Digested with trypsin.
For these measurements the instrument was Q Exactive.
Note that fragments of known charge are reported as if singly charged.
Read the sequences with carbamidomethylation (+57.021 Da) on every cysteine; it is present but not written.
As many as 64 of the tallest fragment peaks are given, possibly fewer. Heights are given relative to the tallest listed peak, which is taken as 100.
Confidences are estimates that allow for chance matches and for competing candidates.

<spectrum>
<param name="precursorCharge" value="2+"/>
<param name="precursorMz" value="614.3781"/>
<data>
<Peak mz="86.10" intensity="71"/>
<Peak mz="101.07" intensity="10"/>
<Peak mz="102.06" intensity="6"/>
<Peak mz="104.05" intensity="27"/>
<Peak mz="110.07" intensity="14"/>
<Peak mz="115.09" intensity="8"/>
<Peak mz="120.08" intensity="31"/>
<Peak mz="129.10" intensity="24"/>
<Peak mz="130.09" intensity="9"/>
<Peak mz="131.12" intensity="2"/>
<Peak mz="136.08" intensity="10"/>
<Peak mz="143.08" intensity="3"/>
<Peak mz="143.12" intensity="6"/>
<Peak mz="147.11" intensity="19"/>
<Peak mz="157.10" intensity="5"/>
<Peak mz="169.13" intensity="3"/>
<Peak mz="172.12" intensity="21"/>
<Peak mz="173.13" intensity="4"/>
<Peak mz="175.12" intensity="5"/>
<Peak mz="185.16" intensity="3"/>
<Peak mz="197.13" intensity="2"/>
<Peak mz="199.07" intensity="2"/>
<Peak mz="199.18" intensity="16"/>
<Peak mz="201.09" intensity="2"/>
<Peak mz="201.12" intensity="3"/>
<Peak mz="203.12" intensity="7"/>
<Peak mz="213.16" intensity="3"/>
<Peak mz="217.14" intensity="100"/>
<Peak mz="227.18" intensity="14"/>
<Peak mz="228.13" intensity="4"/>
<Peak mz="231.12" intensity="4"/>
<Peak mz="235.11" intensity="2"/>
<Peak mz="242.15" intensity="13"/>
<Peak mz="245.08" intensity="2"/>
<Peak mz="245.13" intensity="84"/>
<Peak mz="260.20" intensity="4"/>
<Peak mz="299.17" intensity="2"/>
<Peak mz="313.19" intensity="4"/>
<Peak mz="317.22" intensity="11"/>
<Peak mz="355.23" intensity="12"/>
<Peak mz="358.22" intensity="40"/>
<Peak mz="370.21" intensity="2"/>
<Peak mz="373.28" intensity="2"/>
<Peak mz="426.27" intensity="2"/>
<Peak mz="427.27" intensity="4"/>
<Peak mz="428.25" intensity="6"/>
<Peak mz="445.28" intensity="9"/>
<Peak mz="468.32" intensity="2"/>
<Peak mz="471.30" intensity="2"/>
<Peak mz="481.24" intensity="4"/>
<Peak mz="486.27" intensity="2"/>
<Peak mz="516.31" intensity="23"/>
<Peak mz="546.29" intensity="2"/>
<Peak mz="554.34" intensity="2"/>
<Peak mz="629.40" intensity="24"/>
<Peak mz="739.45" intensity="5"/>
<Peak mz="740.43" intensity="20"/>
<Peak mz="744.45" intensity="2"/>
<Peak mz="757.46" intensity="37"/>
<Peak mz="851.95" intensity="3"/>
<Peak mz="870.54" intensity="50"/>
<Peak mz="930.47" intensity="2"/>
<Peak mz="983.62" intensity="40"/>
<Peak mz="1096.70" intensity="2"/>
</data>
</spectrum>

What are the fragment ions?
| m/z | ion |
|---|---|
| 147.11 | y1 +K |
| 260.20 | y2 +L |
| 317.22 | y3 +G |
| 445.28 | y4 +Q |
| 516.31 | y5 +A |
| 629.40 | y6 +L |
| 757.46 | y7 +Q |
| 870.54 | y8 +L |
| 983.62 | y9 +L |
| 1096.70 | y10 +L |
| 245.13 | b2 +ML |
| 358.22 | b3 +L |
| 471.30 | b4 +L |
| 129.10 | y1-H2O |
| 130.09 | y1-NH3 |
| 427.27 | y4-H2O |
| 428.25 | y4-NH3 |
| 740.43 | y7-NH3 |
| 217.14 | a2 |
| 199.18 | int LL-CO |
| 227.18 | int LL |
| 242.15 | int LQ |
| 299.17 | int QGL |
| 355.23 | int LLQ |
| 426.27 | int LQLA |
| 468.32 | int LLLQ |
| 86.10 | imm. L/I |
| 101.07 | imm. Q |
| 104.05 | imm. M |

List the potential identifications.
MLLLQLAQGLK
Confidence: 0.99

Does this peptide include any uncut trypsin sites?
There are none.